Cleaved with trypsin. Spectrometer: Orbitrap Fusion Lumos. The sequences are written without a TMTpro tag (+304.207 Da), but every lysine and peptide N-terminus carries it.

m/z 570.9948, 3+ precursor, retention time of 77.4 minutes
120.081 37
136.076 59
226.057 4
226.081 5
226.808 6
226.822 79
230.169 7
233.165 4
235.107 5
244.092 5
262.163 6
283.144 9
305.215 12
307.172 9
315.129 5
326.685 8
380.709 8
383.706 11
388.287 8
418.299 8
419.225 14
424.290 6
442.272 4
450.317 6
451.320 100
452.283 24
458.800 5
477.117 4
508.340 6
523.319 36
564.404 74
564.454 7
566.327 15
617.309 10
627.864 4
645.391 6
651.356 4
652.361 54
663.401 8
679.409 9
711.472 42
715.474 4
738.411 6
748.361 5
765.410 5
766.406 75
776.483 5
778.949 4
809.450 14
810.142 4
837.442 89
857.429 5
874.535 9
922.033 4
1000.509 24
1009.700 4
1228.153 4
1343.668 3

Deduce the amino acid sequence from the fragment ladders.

Precursor m/z 570.9948, charge 3+, neutral mass 1709.963 Da.

Beginning at water plus a proton (19.018), read the y ions from the C-terminus:
y1 451.320: +432.302 = K(+304.21)
y2 564.404: +113.084 = L/I
y3 711.472: +147.068 = F
y4 874.535: +163.063 = Y
Mass difference, last y ion to MH+: 836.43 = an unresolved gap

With a proton (1.007) as the starting point, the b ladder from the N-terminus reads:
b1 452.283: +451.276 = F with the terminal +304.21
b2 523.319: +71.036 = A
b3 652.361: +129.042 = E
b4 766.406: +114.045 = N
b5 837.442: +71.036 = A
b6 1000.509: +163.067 = Y
From the last b ion to the whole peptide (MH+, less water): 692.45 = an unresolved gap

The matched sequence, FAENAYFIK, has a theoretical mass of 1709.964 Da. Caveat: nothing in these steps tells L from I.

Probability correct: 0.99
Assigned peaks: {"120.081": "immonium F", "136.076": "immonium Y", "226.081": "internal EN-H2O", "235.107": "internal AY", "244.092": "internal EN", "305.215": "cleaved tag", "315.129": "internal AEN", "424.290": "a1", "451.320": "y1", "452.283": "b1", "523.319": "b2", "564.404": "y2", "652.361": "b3", "711.472": "y3", "738.411": "a4", "766.406": "b4", "809.450": "a5", "837.442": "b5", "874.535": "y4", "1000.509": "b6"}